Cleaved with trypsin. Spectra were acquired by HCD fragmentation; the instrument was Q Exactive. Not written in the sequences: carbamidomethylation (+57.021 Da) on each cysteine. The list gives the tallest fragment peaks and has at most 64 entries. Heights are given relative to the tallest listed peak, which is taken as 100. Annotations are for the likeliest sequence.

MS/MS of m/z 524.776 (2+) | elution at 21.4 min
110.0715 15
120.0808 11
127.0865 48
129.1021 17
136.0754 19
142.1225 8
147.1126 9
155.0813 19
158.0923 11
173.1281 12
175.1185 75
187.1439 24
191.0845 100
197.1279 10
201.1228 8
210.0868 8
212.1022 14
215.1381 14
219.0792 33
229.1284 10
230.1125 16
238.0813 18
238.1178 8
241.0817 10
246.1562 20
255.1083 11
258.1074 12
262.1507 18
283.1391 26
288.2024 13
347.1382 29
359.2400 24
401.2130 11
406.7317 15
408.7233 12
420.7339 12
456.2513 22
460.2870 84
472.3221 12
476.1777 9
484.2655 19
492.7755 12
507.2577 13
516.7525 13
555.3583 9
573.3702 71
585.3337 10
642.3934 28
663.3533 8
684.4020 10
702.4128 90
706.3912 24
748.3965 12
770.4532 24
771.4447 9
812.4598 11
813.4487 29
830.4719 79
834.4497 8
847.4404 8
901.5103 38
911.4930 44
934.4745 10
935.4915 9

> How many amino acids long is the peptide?
9 residues in total.

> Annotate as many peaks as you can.
y1 +R	175.1185
y2 +A	246.1562
y3 +L	359.2400
y4 +T	460.2870
y5 +I	573.3702
y6 +E	702.4128
y7 +Q	830.4719
y8 +A	901.5103
b2 +M(+15.99)A	219.0792
b3 +Q	347.1382
b4 +E	476.1777
y1-17	158.0923
y2-17	229.1284
y5-18	555.3583
y6-18	684.4020
y7-18	812.4598
y7-17	813.4487
y7-18^2	406.7317
b2-64	155.0813
b3-64	283.1391
a2	191.0845
precursor-64^2	492.7755
internal IT-28	187.1439
internal IT-18	197.1279
internal IT	215.1381
internal QE-28	230.1125
internal QE	258.1074

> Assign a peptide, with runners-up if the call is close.
M(+15.99)AQEITLAR
Certainty: 99%

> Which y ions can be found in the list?
y1, y2, y3, y4, y5, y6, y7 and y8.

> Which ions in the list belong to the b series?
b2, b3 and b4.